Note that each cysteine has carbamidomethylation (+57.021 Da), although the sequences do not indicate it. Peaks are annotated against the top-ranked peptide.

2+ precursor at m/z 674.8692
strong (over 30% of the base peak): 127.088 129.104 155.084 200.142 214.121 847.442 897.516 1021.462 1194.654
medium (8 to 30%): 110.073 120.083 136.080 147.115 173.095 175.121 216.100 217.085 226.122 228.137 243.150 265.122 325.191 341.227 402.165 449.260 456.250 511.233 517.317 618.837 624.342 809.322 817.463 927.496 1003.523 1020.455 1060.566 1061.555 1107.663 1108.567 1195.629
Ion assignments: 127.088 a(2) | 129.104 y(1)-H2O | 147.115 y(1) | 155.084 b(2) | 456.250 y(4) | 624.342 b(7) | 927.496 y(9) | 1194.654 y(12)
Proposed peptide: GPPGLTTTPAPPDK
Probability: 0.80
Other contenders: anything else 0.20

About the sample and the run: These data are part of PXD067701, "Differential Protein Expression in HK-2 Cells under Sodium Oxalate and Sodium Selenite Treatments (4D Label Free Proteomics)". The biological material was derived from Homo sapiens. Experimental condition: strain: HK-2; material: cells. Peptides were produced with trypsin as the protease. Acquired on Q Exactive with HCD.